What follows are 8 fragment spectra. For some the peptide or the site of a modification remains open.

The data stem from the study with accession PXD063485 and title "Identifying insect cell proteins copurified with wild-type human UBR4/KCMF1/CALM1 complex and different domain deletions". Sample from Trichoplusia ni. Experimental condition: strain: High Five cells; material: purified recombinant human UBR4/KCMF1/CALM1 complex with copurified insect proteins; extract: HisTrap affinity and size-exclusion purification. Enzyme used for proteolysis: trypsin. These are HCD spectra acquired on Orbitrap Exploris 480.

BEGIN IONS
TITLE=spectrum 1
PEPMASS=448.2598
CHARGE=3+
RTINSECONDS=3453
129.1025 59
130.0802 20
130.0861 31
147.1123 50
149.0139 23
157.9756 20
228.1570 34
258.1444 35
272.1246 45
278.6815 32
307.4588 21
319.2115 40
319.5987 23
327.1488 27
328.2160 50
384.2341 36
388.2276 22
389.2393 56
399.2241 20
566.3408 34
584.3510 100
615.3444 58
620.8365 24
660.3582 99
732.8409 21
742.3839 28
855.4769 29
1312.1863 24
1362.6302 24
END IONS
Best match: LNRVTVGDVLEK
Match confidence: 0.95
Mods: none
Explained intensity: 58%
From protein: DNA-directed RNA polymerase subunit (LOC113498815, A0A7E5W2L6)
Protein positions: 1258-1269
Precursor neutral mass: 1341.758 Da
Ion assignments: 129.10 y1-H2O+ | 130.09 y1-NH3+ | 147.11 y1+ | 258.14 y2-H2O+ | 272.12 internal VGD | 384.23 b3+ | 389.24 y3+ | 566.34 b5-H2O+ | 584.35 b5+ | 615.34 y11++ | 660.36 y6+ | 855.48 b8+

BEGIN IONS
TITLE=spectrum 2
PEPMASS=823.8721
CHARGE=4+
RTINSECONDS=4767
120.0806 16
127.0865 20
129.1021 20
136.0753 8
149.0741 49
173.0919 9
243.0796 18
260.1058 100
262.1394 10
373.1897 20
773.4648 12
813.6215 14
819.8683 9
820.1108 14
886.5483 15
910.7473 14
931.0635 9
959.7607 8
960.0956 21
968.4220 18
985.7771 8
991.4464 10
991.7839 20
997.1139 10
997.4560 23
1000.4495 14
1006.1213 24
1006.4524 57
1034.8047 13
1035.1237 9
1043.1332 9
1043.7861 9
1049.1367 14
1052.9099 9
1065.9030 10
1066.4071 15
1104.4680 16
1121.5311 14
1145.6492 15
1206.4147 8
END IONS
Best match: no peptide assigned
Precursor neutral mass: 3291.459 Da

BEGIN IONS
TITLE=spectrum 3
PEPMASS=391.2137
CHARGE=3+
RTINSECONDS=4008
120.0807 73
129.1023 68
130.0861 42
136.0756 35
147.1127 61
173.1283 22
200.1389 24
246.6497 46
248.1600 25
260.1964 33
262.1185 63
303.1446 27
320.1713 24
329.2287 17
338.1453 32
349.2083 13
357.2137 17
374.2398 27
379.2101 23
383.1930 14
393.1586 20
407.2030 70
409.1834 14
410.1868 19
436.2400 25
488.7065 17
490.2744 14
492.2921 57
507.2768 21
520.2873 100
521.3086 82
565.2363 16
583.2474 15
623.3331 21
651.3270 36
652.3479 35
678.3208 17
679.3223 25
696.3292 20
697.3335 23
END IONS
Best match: YRSLMFNIK
Match confidence: 0.99
Mods: none
Explained intensity: 69%
From protein: Death-inducer obliterator 1 (LOC113501928, A0A7E5WEA6)
Protein positions: 1087-1095
Precursor neutral mass: 1170.619 Da
Ion assignments: 120.08 F immonium | 129.10 y1-H2O+ | 130.09 y1-NH3+ | 136.08 Y immonium | 147.11 y1+ | 260.20 y2+ | 262.12 internal FN | 303.14 b2-NH3+ | 320.17 b2+ | 357.21 y3-NH3+ | 374.24 y3+ | 379.21 a3+ | 393.16 internal MFN | 407.20 b3+ | 492.29 a4+ | 520.29 b4+ | 521.31 y4+ | 623.33 a5+ | 651.33 b5+ | 652.35 y5+

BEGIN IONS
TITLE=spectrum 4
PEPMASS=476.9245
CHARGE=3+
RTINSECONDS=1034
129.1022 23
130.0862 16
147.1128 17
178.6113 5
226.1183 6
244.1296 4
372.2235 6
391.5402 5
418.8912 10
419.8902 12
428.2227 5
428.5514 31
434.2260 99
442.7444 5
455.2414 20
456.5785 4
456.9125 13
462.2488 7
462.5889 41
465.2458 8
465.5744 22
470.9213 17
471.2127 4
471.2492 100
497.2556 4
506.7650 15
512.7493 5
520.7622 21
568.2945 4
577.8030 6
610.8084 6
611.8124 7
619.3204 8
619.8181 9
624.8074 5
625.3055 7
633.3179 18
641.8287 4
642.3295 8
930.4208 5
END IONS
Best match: no confident match
Precursor neutral mass: 1427.752 Da

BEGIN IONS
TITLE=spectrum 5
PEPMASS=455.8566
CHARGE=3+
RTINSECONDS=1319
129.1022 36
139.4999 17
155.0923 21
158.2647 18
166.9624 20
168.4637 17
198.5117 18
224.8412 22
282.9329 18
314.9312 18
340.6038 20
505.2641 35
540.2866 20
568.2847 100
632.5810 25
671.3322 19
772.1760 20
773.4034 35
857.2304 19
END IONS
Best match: none found
Precursor neutral mass: 1364.548 Da

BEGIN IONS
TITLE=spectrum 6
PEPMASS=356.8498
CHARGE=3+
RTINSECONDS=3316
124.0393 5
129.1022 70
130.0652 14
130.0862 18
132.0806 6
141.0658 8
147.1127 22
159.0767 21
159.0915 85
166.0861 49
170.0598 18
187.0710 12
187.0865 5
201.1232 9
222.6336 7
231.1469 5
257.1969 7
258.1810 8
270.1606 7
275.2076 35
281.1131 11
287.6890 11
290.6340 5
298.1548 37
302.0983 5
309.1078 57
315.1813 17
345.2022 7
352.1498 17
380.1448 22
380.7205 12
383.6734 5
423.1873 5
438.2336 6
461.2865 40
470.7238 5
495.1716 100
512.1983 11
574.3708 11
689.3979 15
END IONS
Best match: TYDDGK[GG]KK
Match confidence: 0.50
Lower-ranked matches: another sequence or form (0.50)
Precursor neutral mass: 1067.528 Da
Ion assignments: 129.10 y1-H2O+ | 130.09 y1-NH3+ | 147.11 y1+ | 257.20 y2-H2O+ | 258.18 y2-NH3+ | 275.21 y2+ | 287.69 y4++ | 345.20 y5++ | 352.15 a3+ | 380.14 b3+ | 495.17 b4+ | 574.37 y4+ | 689.40 y5+

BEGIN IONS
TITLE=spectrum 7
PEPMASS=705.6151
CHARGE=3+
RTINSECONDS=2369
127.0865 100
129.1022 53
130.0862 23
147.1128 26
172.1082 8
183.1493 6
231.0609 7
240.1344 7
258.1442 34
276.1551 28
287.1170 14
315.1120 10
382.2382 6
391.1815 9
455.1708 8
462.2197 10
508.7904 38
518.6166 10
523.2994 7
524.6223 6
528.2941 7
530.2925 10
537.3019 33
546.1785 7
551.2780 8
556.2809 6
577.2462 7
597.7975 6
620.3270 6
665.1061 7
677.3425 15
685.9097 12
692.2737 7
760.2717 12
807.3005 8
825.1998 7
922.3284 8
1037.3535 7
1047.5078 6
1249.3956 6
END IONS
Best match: unidentified
Precursor neutral mass: 2113.823 Da

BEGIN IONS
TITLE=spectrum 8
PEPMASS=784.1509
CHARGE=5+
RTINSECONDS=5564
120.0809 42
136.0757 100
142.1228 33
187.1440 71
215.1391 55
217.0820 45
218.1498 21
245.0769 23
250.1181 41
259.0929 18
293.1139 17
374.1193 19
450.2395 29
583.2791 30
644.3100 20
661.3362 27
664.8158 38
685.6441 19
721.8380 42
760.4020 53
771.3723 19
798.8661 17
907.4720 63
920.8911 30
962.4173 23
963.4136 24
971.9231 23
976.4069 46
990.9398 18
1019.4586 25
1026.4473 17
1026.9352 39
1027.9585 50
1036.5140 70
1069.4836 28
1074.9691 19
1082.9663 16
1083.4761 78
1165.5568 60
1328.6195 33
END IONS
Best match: unknown
Precursor neutral mass: 3915.718 Da